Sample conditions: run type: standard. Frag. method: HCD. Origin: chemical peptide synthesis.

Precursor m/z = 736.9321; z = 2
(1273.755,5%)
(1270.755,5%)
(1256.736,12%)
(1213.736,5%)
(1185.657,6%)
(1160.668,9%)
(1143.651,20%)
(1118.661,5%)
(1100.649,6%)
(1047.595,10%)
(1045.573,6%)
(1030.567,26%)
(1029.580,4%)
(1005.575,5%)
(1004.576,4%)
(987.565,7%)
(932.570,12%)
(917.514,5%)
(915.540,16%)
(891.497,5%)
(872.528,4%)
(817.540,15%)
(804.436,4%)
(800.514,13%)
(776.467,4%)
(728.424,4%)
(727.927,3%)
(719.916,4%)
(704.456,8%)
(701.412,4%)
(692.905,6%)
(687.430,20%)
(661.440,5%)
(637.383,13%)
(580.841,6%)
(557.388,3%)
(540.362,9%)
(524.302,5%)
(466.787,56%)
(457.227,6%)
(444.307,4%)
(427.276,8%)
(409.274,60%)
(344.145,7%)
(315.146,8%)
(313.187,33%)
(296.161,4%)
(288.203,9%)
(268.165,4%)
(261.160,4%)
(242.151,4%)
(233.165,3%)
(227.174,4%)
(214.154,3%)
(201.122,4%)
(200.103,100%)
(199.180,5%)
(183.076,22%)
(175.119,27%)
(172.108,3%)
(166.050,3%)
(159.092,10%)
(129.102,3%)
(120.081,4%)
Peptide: AQLLDDIFIRLR
Match confidence: secure, 99%
Alternatives: none
Molecular formula: C67H113N19O18
Precursor error: -1.0 ppm
Explained intensity: 84%
Precursor neutral mass: 1471.850 Da
Peak identities:
175.119 y1
288.203 y2
444.307 y3
557.388 y4
704.456 y5
817.540 y6
409.274 y6^2
932.570 y7
466.787 y7^2
1047.595 y8
524.302 y8^2
1160.668 y9
580.841 y9^2
1273.755 y10
637.383 y10^2
701.412 y11^2
200.103 b2
313.187 b3
1185.657 b10
427.276 y3-17
540.362 y4-17
687.430 y5-17
800.514 y6-17
915.540 y7-17
1030.567 y8-17
1143.651 y9-17
1256.736 y10-17
692.905 y11-17^2
183.076 b2-17
296.161 b3-17
172.108 a2
727.927 parent-18^2
728.424 parent-17^2
199.180 LL-28 internal
214.154 QL-28 internal
227.174 LL internal
233.165 IF-28 internal
242.151 QL internal
261.160 IF internal
344.145 LDD internal
457.227 LLDD internal
120.081 imm F